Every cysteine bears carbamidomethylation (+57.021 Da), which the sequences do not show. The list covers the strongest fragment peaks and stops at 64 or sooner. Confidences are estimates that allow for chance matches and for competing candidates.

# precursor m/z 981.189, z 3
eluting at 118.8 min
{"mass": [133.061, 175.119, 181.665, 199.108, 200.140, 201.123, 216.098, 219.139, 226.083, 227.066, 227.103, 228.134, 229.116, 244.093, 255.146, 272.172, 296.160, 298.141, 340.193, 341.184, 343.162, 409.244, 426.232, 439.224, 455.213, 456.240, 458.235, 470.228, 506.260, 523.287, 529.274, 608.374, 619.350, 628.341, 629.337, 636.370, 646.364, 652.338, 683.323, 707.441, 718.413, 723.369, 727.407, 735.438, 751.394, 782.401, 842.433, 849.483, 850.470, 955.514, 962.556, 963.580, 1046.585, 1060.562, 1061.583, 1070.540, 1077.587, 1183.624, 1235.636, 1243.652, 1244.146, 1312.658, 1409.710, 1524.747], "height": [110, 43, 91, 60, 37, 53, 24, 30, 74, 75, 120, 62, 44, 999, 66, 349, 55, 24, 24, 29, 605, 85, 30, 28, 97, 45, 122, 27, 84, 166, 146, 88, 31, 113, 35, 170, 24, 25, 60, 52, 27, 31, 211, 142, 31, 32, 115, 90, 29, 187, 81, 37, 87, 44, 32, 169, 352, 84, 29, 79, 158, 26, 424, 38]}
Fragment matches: 175.119 is y1 +R | 272.172 is y2 +P | 458.235 is y4 +GE | 529.274 is y5 +A | 628.341 is y6 +V | 727.407 is y7 +V | 842.433 is y8 +D | 955.514 is y9 +L | 1070.540 is y10 +D | 1183.624 is y11 +I | 1312.658 is y12 +E | 1409.710 is y13 +P | 1524.747 is y14 +D | 1243.652 is y23^2 | 244.093 is b2 +DQ | 343.162 is b3 +V | 456.240 is b4 +I | 751.394 is b7 +PPT | 255.146 is y2-NH3 | 226.083 is b2-H2O | 227.066 is b2-NH3 | 439.224 is b4-NH3 | 216.098 is a2 | 199.108 is int PT | 200.140 is int QV-CO | 201.123 is int LD-CO | 227.103 is int PE | 228.134 is int QV | 229.116 is int LD | 296.160 is int PPT | 409.244 is int IPPT | 426.232 is int PTLN | 455.213 is int LDPE | 523.287 is int PPTLN | 636.370 is int PPTLNL | 683.323 is int PEIDLD | 1244.146 is y23^2+i
Leading candidate: DQVIPPTLNLVNLDPEIDLDVVAGEPR, probability 0.85; else DQVIPPTLNVLNLDPEIDLDVVAGEPR, probability 0.15
These differ by one swap of neighbours.
Mods: none
Intensity explained: 76%
Bonds covered: 17 of 26
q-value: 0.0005
Precursor neutral mass: 2940.545 Da

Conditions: Organism of origin: Mycobacterium tuberculosis H37Rv. Proteolysis was carried out with trypsin. The peptides were measured on Orbitrap Eclipse.